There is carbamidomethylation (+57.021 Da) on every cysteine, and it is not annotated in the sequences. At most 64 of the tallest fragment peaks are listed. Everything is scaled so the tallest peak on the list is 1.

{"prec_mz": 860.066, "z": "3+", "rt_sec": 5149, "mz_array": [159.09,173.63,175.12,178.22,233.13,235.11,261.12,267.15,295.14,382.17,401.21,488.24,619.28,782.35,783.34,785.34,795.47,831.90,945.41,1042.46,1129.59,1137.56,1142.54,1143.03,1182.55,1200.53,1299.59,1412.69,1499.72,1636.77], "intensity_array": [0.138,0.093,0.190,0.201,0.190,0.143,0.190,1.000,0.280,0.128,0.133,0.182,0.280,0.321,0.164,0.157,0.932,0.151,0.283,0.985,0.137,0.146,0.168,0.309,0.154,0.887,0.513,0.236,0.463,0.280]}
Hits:
1. FFSSETTAAHSLVGTPYYMSPER | high
Elemental formula: C116H168N28O37S
Monoisotopic mass: 2577.1846 Da
Organism: Homo sapiens
Labelled peaks: 175.12: y1, 233.13: int PY-CO, 235.11: int FS, 261.12: int PY, 267.15: a2, 295.14: b2, 382.17: b3, 401.21: y3, 488.24: y4, 619.28: y5, 782.35: y6, 945.41: y7, 1042.46: y8, 1142.54: y21++, 1143.03: y21++ 13C, 1182.55: y10-H2O, 1200.53: y10, 1299.59: y11, 1412.69: y12, 1499.72: y13, 1636.77: y14

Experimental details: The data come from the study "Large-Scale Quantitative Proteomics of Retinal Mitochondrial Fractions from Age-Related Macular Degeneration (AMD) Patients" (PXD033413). Sample: Homo sapiens. Experimental condition: material: retinal pigment epithelium, organelle-enriched fraction; clinical group: no AMD (Minnesota Grading System stage 1). Cleaved with trypsin. Recorded on Orbitrap Fusion Lumos.